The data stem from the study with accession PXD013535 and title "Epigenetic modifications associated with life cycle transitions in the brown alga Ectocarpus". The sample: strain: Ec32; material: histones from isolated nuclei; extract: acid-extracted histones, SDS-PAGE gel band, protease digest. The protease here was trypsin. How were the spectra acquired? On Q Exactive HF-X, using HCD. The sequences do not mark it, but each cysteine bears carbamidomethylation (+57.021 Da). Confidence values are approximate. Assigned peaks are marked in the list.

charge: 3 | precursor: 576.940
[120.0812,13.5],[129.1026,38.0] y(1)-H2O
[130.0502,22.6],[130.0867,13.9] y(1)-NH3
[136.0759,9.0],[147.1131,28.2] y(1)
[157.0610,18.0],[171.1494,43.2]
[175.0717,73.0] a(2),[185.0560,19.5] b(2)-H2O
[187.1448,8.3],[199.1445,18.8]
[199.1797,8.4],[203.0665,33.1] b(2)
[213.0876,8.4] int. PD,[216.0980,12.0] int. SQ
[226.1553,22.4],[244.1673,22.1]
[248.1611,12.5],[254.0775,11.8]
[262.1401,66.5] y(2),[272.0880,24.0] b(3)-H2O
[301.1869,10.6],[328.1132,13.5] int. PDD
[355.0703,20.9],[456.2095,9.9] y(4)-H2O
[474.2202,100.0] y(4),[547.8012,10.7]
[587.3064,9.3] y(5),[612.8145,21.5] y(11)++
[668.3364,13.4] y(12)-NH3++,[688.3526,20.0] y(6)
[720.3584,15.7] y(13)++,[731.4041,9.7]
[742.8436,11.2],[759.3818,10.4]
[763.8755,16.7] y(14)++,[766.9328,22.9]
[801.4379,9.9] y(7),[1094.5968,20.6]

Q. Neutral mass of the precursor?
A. Applying (m/z − 1.00728) × 3 yields 1727.798 Da.

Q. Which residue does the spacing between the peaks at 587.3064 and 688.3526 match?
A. Subtraction gives 101.0462, which matches the residue mass of threonine (T) (101.0477).

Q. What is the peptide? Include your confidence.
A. DSSSQATNHLTIPDDK
Confidence: secure

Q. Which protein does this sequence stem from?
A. K Homology domain-containing protein (Esi_0159_0027, D7FLD4), residues 319 to 334.

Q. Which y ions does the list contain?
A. y1, y2, y4, y5, y6, y7, y11, y13 and y14.